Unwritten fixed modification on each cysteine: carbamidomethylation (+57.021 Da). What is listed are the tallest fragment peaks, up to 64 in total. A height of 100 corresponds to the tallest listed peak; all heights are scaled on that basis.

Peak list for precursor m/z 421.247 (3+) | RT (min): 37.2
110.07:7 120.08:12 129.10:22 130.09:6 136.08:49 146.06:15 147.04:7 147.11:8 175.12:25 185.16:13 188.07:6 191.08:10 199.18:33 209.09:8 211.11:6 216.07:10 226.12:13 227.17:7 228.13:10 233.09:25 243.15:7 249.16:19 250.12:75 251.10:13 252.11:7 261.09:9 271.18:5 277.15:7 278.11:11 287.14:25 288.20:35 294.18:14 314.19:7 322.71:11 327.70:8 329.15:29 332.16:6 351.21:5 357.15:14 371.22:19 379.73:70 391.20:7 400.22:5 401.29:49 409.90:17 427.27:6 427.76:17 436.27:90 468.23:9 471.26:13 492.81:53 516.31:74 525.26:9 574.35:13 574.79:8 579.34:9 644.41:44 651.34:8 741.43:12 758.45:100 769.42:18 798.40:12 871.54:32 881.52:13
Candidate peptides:
1. NYIINKDILR (confidence 99%)
Theoretical neutral mass: 1260.7190 Da
Intensity explained: 69%
Cleavages seen: 9 of 9
Protein: Serine/threonine-protein phosphatase 4 regulatory subunit 3A (PPP4R3A, Q6IN85)
Organism: Homo sapiens
Stretches of unproven order: none
Labelled peaks: 175.12: y1 | 288.20: y2 | 401.29: y3 | 516.31: y4 | 644.41: y5 | 322.71: y5++ | 758.45: y6 | 379.73: y6++ | 871.54: y7 | 436.27: y7++ | 492.81: y8++ | 574.35: y9++ | 278.11: b2 | 391.20: b3 | 271.18: y2-NH3 | 314.19: y5-NH3++ | 741.43: y6-NH3 | 371.22: y6-NH3++ | 427.27: y7-H2O++ | 427.76: y7-NH3++ | 261.09: b2-NH3 | 250.12: a2 | 199.18: int II-CO | 227.17: int II | 228.13: int IN | 243.15: int NK | 249.16: int YI-CO | 277.15: int YI | 471.26: int INKD | 136.08: immonium Y

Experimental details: Organism(s): Homo sapiens. Proteins were digested with trypsin. Fragmentation was done with HCD.